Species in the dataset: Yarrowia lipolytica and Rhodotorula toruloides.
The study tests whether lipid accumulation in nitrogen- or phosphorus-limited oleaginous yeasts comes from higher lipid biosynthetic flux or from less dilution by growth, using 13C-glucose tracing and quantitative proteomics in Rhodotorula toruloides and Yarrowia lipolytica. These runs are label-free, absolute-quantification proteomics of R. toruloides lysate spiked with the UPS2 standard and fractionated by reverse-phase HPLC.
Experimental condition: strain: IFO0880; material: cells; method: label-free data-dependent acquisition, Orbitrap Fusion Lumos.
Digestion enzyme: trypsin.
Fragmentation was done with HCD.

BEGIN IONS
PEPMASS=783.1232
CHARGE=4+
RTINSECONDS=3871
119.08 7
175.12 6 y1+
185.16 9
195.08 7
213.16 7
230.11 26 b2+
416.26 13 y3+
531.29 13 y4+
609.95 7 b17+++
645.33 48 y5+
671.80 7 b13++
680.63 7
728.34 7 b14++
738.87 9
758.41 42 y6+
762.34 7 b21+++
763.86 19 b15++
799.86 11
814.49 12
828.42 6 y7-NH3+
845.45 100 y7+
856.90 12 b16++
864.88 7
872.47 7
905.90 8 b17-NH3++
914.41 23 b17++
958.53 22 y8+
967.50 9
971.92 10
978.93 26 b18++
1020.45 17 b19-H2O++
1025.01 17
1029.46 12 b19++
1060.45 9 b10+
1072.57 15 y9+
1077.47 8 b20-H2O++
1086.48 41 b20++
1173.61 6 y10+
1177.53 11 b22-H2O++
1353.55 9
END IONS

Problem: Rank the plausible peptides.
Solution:
1) TQAGQDGQHHPGQLAWDETNLSLNDLQR: 99%

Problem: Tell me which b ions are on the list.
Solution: b2, b10, b13, b14, b15, b16, b17, b18, b19, b20 and b21.